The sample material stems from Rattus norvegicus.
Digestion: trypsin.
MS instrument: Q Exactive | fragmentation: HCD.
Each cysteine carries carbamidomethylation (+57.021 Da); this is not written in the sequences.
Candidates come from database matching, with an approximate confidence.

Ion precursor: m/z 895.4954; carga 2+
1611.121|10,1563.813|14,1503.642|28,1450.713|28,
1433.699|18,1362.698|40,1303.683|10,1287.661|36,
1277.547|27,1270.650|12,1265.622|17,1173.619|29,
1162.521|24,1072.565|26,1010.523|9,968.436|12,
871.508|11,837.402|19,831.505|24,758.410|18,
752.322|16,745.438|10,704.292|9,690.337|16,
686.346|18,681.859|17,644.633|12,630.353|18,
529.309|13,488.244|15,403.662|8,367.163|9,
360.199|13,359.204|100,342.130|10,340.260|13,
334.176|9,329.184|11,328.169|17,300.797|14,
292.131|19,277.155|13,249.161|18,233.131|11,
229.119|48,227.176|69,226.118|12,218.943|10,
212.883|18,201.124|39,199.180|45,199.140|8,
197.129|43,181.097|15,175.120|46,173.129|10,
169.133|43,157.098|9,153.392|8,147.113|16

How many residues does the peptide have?
16 residues.

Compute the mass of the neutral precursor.
1788.976 Da, i.e. (m/z − 1.00728) × 2.

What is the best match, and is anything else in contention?
- LLIYNTNSLQTGIPSR, very strong, 99%

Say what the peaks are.
175.120 = y1, 199.180 = a2, 227.176 = b2, 329.184 = SLQ internal, 340.260 = b3, 359.204 = y3, 529.309 = y5, 630.353 = y6, 758.410 = y7, 871.508 = y8, 1072.565 = y10, 1173.619 = y11, 1270.650 = y12-NH3, 1287.661 = y12, 1433.699 = y13-NH3, 1450.713 = y13, 1563.813 = y14

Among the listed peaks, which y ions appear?
y1, y3, y5, y6, y7, y8, y10, y11, y12, y13 and y14.

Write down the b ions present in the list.
b2 and b3.

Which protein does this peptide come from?
Ig-like domain-containing protein (ENSRNOG00000069193, A0A8I5ZN60), residues 66 to 81.